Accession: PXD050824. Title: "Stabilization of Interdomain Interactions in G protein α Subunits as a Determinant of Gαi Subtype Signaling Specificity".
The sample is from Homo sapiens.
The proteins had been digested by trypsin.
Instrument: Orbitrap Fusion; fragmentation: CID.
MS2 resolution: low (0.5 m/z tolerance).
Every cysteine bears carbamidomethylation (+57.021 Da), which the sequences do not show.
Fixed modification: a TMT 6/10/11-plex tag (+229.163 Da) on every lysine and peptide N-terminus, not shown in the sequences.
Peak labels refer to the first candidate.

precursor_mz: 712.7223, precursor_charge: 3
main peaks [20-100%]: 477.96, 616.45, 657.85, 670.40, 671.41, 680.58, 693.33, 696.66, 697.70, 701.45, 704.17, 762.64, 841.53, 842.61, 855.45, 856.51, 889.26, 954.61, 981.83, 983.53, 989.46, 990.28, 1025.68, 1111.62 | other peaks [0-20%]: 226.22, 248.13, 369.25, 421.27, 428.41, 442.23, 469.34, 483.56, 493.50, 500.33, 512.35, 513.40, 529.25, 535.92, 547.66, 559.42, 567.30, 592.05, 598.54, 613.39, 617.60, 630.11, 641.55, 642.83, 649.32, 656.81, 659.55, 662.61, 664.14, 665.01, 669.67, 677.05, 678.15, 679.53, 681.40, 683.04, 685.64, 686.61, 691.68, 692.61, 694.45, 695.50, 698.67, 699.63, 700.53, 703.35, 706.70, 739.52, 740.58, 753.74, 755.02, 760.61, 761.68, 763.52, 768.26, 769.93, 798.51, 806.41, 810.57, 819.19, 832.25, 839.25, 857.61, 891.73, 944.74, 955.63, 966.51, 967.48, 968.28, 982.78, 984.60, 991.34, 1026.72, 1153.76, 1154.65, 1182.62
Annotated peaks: y3 = 369.25; b6^2 = 421.27; b2 = 442.23; y4 = 500.33; b3-NH3 = 512.35; y11^2 = 592.05; y5 = 613.39; b4 = 616.45; b4 M+1 = 617.60; b10^2 = 641.55; y6 = 670.40; b13^2 = 762.64; y7 = 798.51; b14^2 = 819.19; b6 = 841.53; b6 M+1 = 842.61; y8 = 855.45; y8 M+1 = 856.51; b7 = 954.61; b7 M+1 = 955.63; b17^2 = 981.83; y9 = 983.53; y9 M+1 = 984.60; b8 = 1025.68; b8 M+1 = 1026.72; y10 = 1111.62; b9 = 1153.76; b9 M+1 = 1154.65; y11 = 1182.62
Proposed sequence: VLSSPQLAQQGQGLMGHR
Estimated confidence: 99%
Modified residues: only the fixed ones
Elemental formula: C88[13C]4H155N28[15N]O27S
Theoretical neutral mass: 2135.1472 Da
Precursor mass error: -1.0 ppm
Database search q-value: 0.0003
Stretches of unproven order: V1-L2, P5-Q6, G16-H17